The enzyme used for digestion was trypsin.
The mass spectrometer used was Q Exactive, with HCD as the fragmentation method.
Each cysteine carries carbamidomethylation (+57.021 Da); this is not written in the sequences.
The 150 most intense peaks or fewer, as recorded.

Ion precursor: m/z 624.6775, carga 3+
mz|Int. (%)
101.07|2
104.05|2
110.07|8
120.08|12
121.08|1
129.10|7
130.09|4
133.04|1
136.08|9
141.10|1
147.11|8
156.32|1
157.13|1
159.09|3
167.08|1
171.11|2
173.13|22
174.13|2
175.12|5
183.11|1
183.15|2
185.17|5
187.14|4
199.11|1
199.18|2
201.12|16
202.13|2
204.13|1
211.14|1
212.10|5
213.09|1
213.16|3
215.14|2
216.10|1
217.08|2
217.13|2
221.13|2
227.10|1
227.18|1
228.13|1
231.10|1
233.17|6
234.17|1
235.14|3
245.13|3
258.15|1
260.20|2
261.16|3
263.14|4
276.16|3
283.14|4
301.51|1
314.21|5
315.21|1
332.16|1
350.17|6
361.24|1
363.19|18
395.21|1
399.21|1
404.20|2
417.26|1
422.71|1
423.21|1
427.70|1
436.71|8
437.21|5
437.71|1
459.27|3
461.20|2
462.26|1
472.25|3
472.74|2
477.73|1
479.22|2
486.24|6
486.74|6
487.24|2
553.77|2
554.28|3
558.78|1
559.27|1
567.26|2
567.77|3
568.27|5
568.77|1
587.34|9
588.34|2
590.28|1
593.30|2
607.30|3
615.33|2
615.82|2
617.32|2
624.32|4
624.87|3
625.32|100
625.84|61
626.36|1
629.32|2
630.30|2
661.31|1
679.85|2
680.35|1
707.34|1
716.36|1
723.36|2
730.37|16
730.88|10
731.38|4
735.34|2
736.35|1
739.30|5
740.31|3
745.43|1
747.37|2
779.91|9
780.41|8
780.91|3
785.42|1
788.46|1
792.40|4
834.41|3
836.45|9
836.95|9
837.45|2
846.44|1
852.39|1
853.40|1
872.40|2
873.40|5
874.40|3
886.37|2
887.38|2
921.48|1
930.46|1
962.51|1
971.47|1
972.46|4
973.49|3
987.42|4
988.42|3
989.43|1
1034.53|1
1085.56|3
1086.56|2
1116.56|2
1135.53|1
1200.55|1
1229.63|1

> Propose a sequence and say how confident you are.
{"SLLVTELGSNRDPETIK": "90%"}

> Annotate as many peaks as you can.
{"129.10": "y1-H2O", "130.09": "y1-NH3", "147.11": "y1", "173.13": "a2", "174.13": "a2 13C", "183.11": "b2-H2O", "201.12": "b2", "202.13": "b2 13C", "258.15": "internal LGS", "260.20": "y2", "314.21": "b3", "315.21": "b3 13C", "361.24": "y3", "558.78": "y10++", "587.34": "y5", "588.34": "y5 13C", "615.33": "y11++", "615.82": "y11++ 13C", "679.85": "y12++", "680.35": "y12++ 13C", "730.37": "y13++", "730.88": "y13++ 13C", "731.38": "y13++ 13C2", "779.91": "y14++", "780.41": "y14++ 13C", "780.91": "y14++ 13C2", "836.45": "y15++", "836.95": "y15++ 13C", "837.45": "y15++ 13C2", "1116.56": "y10"}

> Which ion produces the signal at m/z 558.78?
The peak at m/z 558.78 is assigned to y10++, which represents the last 10 residues (GSNRDPETIK), charge 2+.